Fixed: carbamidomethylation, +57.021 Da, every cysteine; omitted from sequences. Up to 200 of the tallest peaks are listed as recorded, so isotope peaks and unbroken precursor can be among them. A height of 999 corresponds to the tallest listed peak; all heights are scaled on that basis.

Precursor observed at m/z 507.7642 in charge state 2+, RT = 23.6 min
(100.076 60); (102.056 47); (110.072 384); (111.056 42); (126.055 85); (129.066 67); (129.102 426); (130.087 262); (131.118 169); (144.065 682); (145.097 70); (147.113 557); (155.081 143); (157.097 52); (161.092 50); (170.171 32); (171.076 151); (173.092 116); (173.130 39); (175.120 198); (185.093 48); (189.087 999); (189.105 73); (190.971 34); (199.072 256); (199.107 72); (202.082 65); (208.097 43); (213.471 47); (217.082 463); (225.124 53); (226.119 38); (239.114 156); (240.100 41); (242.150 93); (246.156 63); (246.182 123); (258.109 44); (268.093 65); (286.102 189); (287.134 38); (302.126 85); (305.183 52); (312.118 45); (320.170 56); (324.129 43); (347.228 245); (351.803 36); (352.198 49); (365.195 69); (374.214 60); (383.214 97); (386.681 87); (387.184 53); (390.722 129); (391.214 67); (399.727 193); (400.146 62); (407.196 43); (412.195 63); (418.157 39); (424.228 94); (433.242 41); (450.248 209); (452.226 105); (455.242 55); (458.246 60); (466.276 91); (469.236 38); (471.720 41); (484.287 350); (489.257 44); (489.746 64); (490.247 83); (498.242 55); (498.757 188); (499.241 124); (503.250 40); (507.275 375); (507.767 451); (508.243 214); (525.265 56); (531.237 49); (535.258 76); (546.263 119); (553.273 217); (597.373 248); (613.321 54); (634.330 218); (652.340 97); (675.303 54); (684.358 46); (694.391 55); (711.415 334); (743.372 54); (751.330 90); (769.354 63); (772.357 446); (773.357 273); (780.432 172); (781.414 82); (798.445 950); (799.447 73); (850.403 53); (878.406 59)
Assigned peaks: 147.113 y1 +K, 246.182 y2 +V, 347.228 y3 +T, 484.287 y4 +H, 597.373 y5 +L, 711.415 y6 +N, 798.445 y7 +S, 399.727 y7(2+), 450.248 y8(2+) +T, 217.082 b2 +DT, 418.157 b4 +SN, 531.237 b5 +L, 769.354 b7 +HT, 129.102 y1-H2O, 130.087 y1-NH3, 466.276 y4-H2O, 694.391 y6-NH3, 780.432 y7-H2O, 781.414 y7-NH3, 390.722 y7-H2O(2+), 391.214 y7-NH3(2+), 199.072 b2-H2O, 286.102 b3-H2O, 400.146 b4-H2O, 751.330 b7-H2O, 850.403 b8-H2O, 189.087 a2, 498.757 parent-H2O(2+), 507.767 parent(2+), 202.082 int SN, 239.114 int HT, 352.198 int LHT, 365.195 int NLH, 452.226 int SNLH, 110.072 immonium H, 799.447 y7 13C
Best match: DTSNLHTVK - firm
Mods: none | Theoretical neutral mass: 1013.5142 Da | Error: -0.3 ppm | Intensity explained: 56% | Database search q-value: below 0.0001 | Organism: Mus musculus | Measured neutral mass: 1013.514 Da

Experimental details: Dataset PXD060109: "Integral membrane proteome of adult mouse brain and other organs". This sample is of Mus musculus origin. enzyme=trypsin.